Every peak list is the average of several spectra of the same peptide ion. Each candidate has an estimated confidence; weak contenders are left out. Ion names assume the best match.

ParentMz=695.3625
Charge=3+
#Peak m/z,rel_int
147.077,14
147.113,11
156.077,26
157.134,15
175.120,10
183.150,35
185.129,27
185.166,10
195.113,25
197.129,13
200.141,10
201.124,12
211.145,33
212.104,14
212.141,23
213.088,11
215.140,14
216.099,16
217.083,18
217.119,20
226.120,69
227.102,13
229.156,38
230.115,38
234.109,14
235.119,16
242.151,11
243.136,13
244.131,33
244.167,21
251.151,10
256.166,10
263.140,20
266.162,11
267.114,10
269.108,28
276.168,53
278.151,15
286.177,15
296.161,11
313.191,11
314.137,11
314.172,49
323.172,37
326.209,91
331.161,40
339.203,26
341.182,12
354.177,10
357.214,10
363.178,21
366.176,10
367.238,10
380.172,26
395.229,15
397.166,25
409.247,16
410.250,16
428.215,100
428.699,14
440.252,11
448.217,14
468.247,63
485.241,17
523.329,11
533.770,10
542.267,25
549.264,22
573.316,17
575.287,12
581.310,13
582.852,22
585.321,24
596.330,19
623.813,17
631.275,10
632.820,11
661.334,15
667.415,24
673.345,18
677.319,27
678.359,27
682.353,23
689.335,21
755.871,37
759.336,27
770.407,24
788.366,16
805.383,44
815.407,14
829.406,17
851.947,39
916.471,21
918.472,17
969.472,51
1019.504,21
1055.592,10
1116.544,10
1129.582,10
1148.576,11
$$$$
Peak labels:
a2: 157.13
y1: 175.12
b2: 185.13
y4-NH3++: 216.10
y2: 276.17
b3: 286.18
y4: 448.22
y5: 549.26
y6: 677.32
y7-NH3: 788.37
y7: 805.38
y8: 918.47
y9: 1019.50
Match: LATPAGQQVAQTLQQTGDTR
Chance of being right: 98%
Modified residues: none
Molecular formula: C86H146N28O32
Theoretical neutral mass: 2083.0658 Da
Share of listed intensity explained: 13%
Backbone bonds with an ion: 10 of 19

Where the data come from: Organism of origin: Escherichia coli. Fragmentation | HCD.